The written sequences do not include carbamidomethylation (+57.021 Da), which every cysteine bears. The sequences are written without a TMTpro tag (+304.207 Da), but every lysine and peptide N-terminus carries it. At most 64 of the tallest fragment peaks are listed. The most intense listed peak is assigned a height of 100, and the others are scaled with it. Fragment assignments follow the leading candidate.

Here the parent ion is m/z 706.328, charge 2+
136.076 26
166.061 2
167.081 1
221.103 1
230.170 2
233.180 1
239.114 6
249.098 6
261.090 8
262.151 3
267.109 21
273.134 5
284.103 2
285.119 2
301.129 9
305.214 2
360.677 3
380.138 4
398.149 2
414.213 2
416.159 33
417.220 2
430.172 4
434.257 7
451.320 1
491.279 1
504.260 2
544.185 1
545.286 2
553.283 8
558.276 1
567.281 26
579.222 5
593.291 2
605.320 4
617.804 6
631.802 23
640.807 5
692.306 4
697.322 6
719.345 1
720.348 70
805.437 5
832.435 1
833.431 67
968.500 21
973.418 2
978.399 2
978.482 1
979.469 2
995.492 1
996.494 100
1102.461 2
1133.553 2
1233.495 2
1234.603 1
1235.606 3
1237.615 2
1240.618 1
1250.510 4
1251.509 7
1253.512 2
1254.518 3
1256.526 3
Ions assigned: 416.16: y(3) +HEM | 579.22: y(4) +Y | 692.31: y(5) +L | 978.40: y(8) +GND | 434.26: b(1) +E | 491.28: b(2) +G | 605.32: b(3) +N | 720.35: b(4) +D | 833.43: b(5) +L | 996.49: b(6) +Y | 1133.55: b(7) +H | 567.28: b(7)++ | 631.80: b(8)++ +E | 261.09: y(2)-H2O | 398.15: y(3)-H2O | 978.48: b(6)-H2O | 979.47: b(6)-NH3 | 558.28: b(7)-H2O++ | 805.44: a(5) | 968.50: a(6) | 697.32: p-H2O++ | 239.11: int. HE-CO | 249.10: int. HE-H2O | 267.11: int. HE | 273.13: int. YH-CO | 301.13: int. YH | 414.21: int. LYH | 430.17: int. YHE | 136.08: Imm-Y | 305.21: cleaved tag
Sequence: EGNDLYHEM
ID confidence: 0.99
Modified residues: only the fixed ones | Molecular formula: C54[13C]7H91N13[15N]2O21S | Monoisotopic mass: 1410.6410 Da | Explained intensity: 85% | From protein: ATP synthase F(1) complex catalytic subunit beta, mitochondrial (Atp5f1b, P56480) | Cleavage: one end was not made by the enzyme | Order taken from the database: none

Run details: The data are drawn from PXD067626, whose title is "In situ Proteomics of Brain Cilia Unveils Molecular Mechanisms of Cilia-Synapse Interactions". The analysed material came from Mus musculus. The digestion used trypsin. Fragmentation by HCD.